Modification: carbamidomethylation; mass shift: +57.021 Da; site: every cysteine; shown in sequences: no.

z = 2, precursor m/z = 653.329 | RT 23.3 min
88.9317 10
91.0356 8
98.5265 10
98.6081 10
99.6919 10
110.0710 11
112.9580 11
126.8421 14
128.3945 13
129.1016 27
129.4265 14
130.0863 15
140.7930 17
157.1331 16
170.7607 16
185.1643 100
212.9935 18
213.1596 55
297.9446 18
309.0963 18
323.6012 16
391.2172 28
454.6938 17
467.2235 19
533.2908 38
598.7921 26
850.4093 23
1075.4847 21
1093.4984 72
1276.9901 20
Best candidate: IVENTTDAATE(me)K 40% / another sequence or form 60%
Ions assigned: y(3) at 391.2172, y(5) at 533.2908, y(8) at 850.4093, y(10) at 1093.4984, b(2) at 213.1596, y(1)-H2O at 129.1016, y(1)-NH3 at 130.0863, y(10)-H2O at 1075.4847, a(2) at 185.1643

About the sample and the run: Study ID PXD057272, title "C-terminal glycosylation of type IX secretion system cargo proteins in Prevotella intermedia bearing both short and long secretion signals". The sample derives from Prevotella intermedia ATCC 25611 = DSM 20706. Conditions of this sample: strain: ATCC 25611; medium: brain-heart infusion and tryptic soy broth with hemin, vitamin K and cysteine; time: 24 h growth. Digestion: trypsin. Data acquired on Orbitrap Fusion Lumos.